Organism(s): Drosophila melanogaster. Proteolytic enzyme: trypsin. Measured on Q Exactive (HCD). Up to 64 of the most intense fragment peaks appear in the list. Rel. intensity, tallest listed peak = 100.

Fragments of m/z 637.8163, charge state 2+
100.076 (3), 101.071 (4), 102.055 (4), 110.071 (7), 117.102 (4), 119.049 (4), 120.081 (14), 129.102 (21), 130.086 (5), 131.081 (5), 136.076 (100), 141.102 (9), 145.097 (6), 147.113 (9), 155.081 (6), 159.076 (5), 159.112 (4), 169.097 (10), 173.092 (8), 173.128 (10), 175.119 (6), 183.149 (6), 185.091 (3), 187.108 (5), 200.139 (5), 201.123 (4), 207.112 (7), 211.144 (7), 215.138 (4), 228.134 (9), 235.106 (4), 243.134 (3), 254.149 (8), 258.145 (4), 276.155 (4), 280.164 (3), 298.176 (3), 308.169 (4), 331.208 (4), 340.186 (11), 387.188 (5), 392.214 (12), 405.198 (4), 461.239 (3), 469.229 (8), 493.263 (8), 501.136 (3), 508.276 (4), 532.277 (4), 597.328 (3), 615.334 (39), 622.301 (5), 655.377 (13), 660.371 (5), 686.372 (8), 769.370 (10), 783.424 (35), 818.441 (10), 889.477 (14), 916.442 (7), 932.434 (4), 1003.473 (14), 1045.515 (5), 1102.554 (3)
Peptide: ATVSFFETGSTK (very strong, 99%)
Modified residues: none | Chemical formula: C57H87N13O20 | Calculated monoisotopic mass: 1273.6190 Da | Explained intensity: 24% | Bond coverage: 8 of 11 | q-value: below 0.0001 | Precursor neutral mass: 1273.618 Da
Identified fragments: y1-H2O (129.10), y9 (1003.47), F immonium (120.08), y4 (392.21), y7 (769.37), y1 (147.11), b3-H2O (254.15), b2 (173.09), y5 (493.26), y8 (916.44), b2-H2O (155.08), a2 (145.10), y1-NH3 (130.09), y6 (622.30), E immonium (102.06)